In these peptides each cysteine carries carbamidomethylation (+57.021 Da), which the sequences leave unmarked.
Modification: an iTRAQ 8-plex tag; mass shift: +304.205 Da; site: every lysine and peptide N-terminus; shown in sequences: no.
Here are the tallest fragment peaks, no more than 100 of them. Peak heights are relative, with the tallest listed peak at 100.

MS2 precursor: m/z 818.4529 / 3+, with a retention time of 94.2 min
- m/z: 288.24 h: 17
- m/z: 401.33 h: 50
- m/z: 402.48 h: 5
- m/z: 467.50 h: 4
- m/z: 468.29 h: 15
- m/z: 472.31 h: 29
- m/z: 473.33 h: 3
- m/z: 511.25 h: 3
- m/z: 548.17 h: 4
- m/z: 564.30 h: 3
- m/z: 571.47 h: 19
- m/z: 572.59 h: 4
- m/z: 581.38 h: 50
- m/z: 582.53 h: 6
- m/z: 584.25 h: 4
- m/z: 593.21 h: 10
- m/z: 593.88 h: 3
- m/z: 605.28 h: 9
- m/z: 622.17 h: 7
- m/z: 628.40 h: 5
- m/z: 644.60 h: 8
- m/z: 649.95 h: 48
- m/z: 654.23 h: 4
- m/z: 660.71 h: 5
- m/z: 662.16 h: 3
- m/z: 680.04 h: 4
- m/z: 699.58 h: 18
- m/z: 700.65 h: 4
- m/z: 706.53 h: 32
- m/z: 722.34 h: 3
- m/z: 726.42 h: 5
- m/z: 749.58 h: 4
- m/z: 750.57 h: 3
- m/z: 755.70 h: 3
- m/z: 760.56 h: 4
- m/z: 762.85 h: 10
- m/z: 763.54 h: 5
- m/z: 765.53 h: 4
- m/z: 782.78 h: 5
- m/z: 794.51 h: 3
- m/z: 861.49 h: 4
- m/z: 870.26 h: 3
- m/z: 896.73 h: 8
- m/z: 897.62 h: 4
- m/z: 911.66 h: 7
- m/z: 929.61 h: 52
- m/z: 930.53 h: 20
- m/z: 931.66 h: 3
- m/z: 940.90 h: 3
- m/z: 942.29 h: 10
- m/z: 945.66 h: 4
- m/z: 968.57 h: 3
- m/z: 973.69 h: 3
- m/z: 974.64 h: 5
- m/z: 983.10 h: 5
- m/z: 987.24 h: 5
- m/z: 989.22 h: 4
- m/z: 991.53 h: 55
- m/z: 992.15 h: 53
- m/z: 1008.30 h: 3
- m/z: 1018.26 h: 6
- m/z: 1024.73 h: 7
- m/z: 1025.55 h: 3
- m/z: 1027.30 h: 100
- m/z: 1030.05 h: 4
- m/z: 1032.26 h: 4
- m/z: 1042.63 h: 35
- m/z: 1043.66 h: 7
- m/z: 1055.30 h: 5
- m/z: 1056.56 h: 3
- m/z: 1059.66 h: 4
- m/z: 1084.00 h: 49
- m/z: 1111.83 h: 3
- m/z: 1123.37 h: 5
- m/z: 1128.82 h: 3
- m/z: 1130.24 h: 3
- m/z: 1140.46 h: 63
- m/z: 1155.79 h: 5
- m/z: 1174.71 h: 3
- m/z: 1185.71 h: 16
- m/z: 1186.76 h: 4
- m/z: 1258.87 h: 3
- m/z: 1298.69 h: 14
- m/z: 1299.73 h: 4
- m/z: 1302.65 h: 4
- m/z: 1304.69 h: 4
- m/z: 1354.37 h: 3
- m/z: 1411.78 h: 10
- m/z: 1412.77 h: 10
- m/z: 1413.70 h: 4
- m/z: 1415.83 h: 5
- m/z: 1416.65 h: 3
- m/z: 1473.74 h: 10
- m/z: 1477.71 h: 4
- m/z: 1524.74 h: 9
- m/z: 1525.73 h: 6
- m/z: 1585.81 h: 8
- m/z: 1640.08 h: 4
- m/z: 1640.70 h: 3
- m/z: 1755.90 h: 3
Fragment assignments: 288.24 y(2); 401.33 y(3); 402.48 y(3) M+1; 468.29 b(1); 472.31 y(4); 473.33 y(4) M+1; 571.47 y(5); 572.59 y(5) M+1; 581.38 b(2); 582.53 b(2) M+1; 649.95 b(8) 2+; 699.58 y(6) or y(12) 2+; 706.53 b(9) 2+; 749.58 b(4); 762.85 b(10) 2+; 896.73 b(5); 897.62 b(5) M+1; 929.61 y(8); 930.53 y(8) M+1; 942.29 b(13) 2+; 991.53 b(14) 2+; 1027.30 b(15) 2+; 1042.63 y(9); 1043.66 y(9) M+1; 1056.56 b(6); 1084.00 b(16) 2+; 1140.46 b(17) 2+; 1155.79 y(10); 1185.71 b(7); 1186.76 b(7) M+1; 1298.69 b(8); 1299.73 b(8) M+1; 1411.78 b(9); 1412.77 b(9) M+1; 1524.74 b(10); 1525.73 b(10) M+1
Leading candidate: YIPAFCELLLDDQVALLR - 99%
Elemental formula: C106[13C]7H181N26[15N]O31S; Precursor error: +1.1 ppm; Intensity explained: 71%; Cleavages seen: 14 of 17; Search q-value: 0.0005; Neutral mass: 2452.337 Da; Residues the ladder does not order: P3-A4, D11-Q13

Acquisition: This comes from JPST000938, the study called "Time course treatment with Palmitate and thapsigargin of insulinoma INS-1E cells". The sample was taken from Rattus rattus. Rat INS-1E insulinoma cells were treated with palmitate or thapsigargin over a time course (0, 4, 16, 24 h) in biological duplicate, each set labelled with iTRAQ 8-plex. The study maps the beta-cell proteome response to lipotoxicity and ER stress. Experimental condition: material: INS-1E insulinoma cells; strain: INS-1E. The sample was digested using trypsin. Mass spectrometer: LTQ Orbitrap Velos. Fragmentation method: CID. Fragment m/z values are accurate only to about 0.5.